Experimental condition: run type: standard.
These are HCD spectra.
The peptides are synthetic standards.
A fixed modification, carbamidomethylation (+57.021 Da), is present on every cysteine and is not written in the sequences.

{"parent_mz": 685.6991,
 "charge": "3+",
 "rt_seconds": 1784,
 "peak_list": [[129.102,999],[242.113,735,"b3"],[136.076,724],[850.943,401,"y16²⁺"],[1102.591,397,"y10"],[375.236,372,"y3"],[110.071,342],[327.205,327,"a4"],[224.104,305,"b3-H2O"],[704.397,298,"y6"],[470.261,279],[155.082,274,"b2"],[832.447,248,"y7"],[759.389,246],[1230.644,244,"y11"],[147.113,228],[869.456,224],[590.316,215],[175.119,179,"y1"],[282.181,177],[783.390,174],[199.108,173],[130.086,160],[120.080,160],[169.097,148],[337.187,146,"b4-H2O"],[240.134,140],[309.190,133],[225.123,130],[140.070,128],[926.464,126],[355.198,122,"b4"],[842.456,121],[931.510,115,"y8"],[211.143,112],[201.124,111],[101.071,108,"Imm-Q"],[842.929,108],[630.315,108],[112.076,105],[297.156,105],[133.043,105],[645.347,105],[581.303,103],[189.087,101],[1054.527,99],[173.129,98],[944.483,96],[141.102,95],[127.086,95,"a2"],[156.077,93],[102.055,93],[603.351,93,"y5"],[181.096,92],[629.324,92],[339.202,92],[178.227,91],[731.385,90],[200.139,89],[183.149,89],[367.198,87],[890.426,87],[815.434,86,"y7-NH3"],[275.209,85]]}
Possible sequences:
1. PGSLPTGSKQGNVQTLDSIR, almost certain, 99%
Chemical formula: C86H147N27O31 | Explained intensity: 38% | Bond coverage: 11 of 19 | Measured neutral mass: 2054.075 Da